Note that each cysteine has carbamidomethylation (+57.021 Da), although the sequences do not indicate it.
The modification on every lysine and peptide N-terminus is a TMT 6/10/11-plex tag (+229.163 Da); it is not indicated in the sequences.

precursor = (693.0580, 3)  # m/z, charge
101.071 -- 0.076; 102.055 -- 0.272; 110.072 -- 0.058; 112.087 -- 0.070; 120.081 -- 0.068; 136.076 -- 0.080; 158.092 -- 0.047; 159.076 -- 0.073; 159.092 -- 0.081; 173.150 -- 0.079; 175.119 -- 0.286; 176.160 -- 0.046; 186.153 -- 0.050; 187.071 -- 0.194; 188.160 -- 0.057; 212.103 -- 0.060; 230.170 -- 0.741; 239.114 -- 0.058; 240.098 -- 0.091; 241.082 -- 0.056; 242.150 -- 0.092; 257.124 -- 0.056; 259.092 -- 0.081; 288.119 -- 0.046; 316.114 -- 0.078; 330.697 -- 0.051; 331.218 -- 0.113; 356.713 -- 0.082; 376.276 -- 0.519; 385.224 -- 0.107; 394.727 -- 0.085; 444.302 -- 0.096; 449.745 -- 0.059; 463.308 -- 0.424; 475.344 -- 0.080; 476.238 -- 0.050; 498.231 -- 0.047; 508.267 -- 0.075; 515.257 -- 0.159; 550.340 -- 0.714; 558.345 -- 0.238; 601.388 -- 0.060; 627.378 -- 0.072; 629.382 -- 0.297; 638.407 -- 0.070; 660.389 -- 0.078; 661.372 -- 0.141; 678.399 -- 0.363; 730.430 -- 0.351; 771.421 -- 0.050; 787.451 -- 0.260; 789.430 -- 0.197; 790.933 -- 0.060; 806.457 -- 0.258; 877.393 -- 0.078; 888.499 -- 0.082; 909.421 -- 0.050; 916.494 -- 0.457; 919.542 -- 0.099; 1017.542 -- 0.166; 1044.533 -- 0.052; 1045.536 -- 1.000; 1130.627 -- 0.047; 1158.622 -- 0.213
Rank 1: TLNATGEEIIQQSSK
Assignment confidence: 99%
Other possibilities: -
Molecular formula: C83[13C]8H155N21[15N]2O31 | Calculated mass: 2076.1468 Da | Error: +2.6 ppm | Intensity explained: 78% | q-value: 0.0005 | Precursor neutral mass: 2076.152 Da
Assignments:
101.071 -- 0.076 "Q immonium"; 102.055 -- 0.272 "E immonium"; 110.072 -- 0.058 "?"; 112.087 -- 0.070 "?"; 120.081 -- 0.068 "?"; 136.076 -- 0.080 "?"; 158.092 -- 0.047 "?"; 159.076 -- 0.073 "int(TG)"; 159.092 -- 0.081 "?"; 173.150 -- 0.079 "?"; 175.119 -- 0.286 "?"; 176.160 -- 0.046 "?"; 186.153 -- 0.050 "?"; 187.071 -- 0.194 "int(GE)"; 188.160 -- 0.057 "?"; 212.103 -- 0.060 "?"; 230.170 -- 0.741 "cleaved tag"; 239.114 -- 0.058 "?"; 240.098 -- 0.091 "?"; 241.082 -- 0.056 "int(EE-H2O)"; 242.150 -- 0.092 "int(IQ)"; 257.124 -- 0.056 "int(QQ)"; 259.092 -- 0.081 "int(EE)"; 288.119 -- 0.046 "int(TGE)"; 316.114 -- 0.078 "int(GEE)"; 330.697 -- 0.051 "y4-H2O²⁺"; 331.218 -- 0.113 "b1"; 356.713 -- 0.082 "?"; 376.276 -- 0.519 "y1"; 385.224 -- 0.107 "?"; 394.727 -- 0.085 "y5-H2O²⁺"; 444.302 -- 0.096 "b2"; 449.745 -- 0.059 "?"; 463.308 -- 0.424 "y2"; 475.344 -- 0.080 "?"; 476.238 -- 0.050 "?"; 498.231 -- 0.047 "?"; 508.267 -- 0.075 "?"; 515.257 -- 0.159 "?"; 550.340 -- 0.714 "y3"; 558.345 -- 0.238 "b3"; 601.388 -- 0.060 "a4"; 627.378 -- 0.072 "?"; 629.382 -- 0.297 "b4"; 638.407 -- 0.070 "?"; 660.389 -- 0.078 "y4-H2O"; 661.372 -- 0.141 "y4-NH3"; 678.399 -- 0.363 "y4"; 730.430 -- 0.351 "b5"; 771.421 -- 0.050 "?"; 787.451 -- 0.260 "b6"; 789.430 -- 0.197 "y5-NH3"; 790.933 -- 0.060 "?"; 806.457 -- 0.258 "y5"; 877.393 -- 0.078 "?"; 888.499 -- 0.082 "a7"; 909.421 -- 0.050 "?"; 916.494 -- 0.457 "b7"; 919.542 -- 0.099 "y6"; 1017.542 -- 0.166 "a8"; 1044.533 -- 0.052 "?"; 1045.536 -- 1.000 "b8"; 1130.627 -- 0.047 "a9"; 1158.622 -- 0.213 "b9"

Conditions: Organism of origin: Mus musculus. The sample: material: heart; mixed conditions: sexes and strains or genotypes in one TMT set; fraction: 3. Proteolysis was carried out with trypsin. Fragmentation was carried out by HCD, with Q Exactive HF as the instrument.